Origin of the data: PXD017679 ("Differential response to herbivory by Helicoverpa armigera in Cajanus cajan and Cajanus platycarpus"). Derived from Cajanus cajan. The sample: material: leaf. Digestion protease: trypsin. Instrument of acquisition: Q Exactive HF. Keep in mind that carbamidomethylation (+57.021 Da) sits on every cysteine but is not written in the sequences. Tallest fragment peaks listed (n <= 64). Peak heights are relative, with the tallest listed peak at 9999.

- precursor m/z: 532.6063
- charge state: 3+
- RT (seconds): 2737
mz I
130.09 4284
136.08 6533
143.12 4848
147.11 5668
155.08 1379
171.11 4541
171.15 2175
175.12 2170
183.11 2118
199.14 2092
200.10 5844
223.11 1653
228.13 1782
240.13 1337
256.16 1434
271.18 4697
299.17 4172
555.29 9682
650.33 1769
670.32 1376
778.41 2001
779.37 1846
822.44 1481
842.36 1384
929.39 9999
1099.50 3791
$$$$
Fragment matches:
- y9, 929.39
- y5, 555.29
- b3, 200.10
- y1, 147.11
- internal-AV-CO, 143.12
- a4, 271.18
- internal-AV, 171.11
- y1-NH3, 130.09
- b4, 299.17
- y11, 1099.50
- internal-VV-CO, 171.15
- internal-VV, 199.14
- internal-GAV, 228.13
- internal-VVG, 256.16
- y8, 842.36
- y6, 670.32
Proposed sequence: AGAVVVGISGDDPSSHK (confident)
PTMs: none
Chemical formula: C67H110N20O25
Monoisotopic mass: 1594.7951 Da
Precursor error: +1.2 ppm
Matched intensity: 75%
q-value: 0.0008
Protein match: Peroxiredoxin Q, chloroplastic (KK1_004085, A0A151SSQ1)
Residues: 125-141